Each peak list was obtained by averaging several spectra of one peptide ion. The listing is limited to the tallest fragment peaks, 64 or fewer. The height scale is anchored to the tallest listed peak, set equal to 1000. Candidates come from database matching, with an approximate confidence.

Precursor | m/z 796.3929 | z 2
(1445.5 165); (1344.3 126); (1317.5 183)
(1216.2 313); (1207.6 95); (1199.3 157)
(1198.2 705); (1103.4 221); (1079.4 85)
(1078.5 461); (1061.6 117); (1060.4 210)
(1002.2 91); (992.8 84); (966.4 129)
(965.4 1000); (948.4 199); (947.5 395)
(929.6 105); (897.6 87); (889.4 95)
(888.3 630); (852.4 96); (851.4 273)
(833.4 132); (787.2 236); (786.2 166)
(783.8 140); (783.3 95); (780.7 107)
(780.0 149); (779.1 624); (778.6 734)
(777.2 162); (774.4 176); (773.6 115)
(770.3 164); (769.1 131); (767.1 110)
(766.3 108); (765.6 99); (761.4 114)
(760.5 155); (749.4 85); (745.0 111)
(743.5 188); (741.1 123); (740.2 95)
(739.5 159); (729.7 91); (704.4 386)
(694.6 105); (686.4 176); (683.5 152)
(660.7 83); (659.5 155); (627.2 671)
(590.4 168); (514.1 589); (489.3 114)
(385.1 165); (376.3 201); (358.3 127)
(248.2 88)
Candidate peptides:
- C(+39.99)QLEINFNTLQTK (99%)
Mods: cyclised carbamidomethylation on C1
Intensity explained: 43%
Cleavages seen: 9 of 12
Ion assignments:
248.2 → y2+
385.1 → b3+
489.3 → y4+
514.1 → b4+
590.4 → y5+
627.2 → b5+
704.4 → y6+
741.1 → b6+
787.2 → p-H2O++
833.4 → y7-H2O+
851.4 → y7+
852.4 → y7+ isotope
888.3 → b7+
889.4 → b7+ isotope
965.4 → y8+
966.4 → y8+ isotope
1078.5 → y9+
1079.4 → y9+ isotope
1103.4 → b9+
1207.6 → y10+
1445.5 → b12+

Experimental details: Derived from Rattus norvegicus. The data were collected using CID fragmentation. Low-resolution MS/MS; allow 0.5 m/z on fragment masses.